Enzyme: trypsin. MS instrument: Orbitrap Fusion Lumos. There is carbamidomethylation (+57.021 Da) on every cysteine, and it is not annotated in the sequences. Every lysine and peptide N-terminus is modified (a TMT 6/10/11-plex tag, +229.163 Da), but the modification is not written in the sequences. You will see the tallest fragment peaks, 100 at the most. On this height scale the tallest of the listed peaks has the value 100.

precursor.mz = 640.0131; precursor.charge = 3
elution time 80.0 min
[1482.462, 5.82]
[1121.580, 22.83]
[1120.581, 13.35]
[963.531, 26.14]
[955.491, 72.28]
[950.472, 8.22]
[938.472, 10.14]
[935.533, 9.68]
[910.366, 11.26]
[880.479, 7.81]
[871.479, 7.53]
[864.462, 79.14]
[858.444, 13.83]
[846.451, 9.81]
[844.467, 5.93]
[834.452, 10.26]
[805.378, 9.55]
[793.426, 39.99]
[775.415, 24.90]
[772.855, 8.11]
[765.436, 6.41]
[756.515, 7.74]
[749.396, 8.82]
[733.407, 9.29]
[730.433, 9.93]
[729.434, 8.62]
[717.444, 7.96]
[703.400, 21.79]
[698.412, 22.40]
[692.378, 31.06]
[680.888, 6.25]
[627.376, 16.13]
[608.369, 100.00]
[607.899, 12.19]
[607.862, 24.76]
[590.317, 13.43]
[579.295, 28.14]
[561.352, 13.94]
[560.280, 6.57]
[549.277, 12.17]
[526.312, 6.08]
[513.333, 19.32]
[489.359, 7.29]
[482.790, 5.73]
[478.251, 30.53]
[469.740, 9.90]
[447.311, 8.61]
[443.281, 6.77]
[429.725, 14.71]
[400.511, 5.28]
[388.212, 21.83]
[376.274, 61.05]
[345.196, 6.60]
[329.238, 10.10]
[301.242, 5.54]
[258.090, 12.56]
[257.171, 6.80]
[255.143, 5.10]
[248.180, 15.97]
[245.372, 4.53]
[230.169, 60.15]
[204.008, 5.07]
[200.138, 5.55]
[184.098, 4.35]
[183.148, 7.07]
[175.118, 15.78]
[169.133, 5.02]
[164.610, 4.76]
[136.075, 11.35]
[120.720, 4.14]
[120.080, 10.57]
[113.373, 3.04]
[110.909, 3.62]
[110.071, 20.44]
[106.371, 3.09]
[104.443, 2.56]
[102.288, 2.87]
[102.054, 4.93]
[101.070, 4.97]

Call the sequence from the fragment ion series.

The precursor has m/z 640.0131 and charge 3+, which gives a neutral mass of 1917.017 Da.

y series read C-terminus first; origin at water plus a proton (19.018):
y1 376.274: +357.256 = K(+229.16)
y2 513.333: +137.059 = H
y3 627.376: +114.043 = N
y4 698.412: +71.036 = A
y5 858.444: +160.032 = C(+57.02)
y6 955.491: +97.047 = P
Step from the final y ion to the whole peptide (MH+): 962.53 = a stretch of undetermined residues

b-ion series, N-terminus onward, starting at 1.007 (a proton):
b ion 579.295: +578.288 = a gap, perhaps W + Y, after taking off the terminal +229.16
b ion 692.378: +113.083 = L/I
b ion 793.426: +101.048 = T
b ion 864.462: +71.036 = A
b ion 963.531: +99.069 = V

Putting the steps together: <578.288>LTAVPCANHK. This is not a full sequence. Mass does not tell L from I, so L stands for either.

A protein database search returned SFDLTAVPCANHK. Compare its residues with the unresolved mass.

(tmt)-SFD weighs 578.290, for the gap of 578.288.
Whole peptide: calculated 1917.018 Da, measured 1917.017.

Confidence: secure
Explained peaks: 110.071 -> H immonium, 120.080 -> F immonium, 230.169 -> intact tag, 257.171 -> y2(2+), 258.090 -> internal PC, 376.274 -> y1, 429.725 -> y5(2+), 469.740 -> y6-NH3(2+), 478.251 -> y6(2+), 513.333 -> y2, 579.295 -> b3, 627.376 -> y3, 692.378 -> b4, 698.412 -> y4, 765.436 -> a5, 775.415 -> b5-H2O, 793.426 -> b5, 846.451 -> b6-H2O, 858.444 -> y5, 864.462 -> b6, 935.533 -> a7, 938.472 -> y6-NH3, 955.491 -> y6, 963.531 -> b7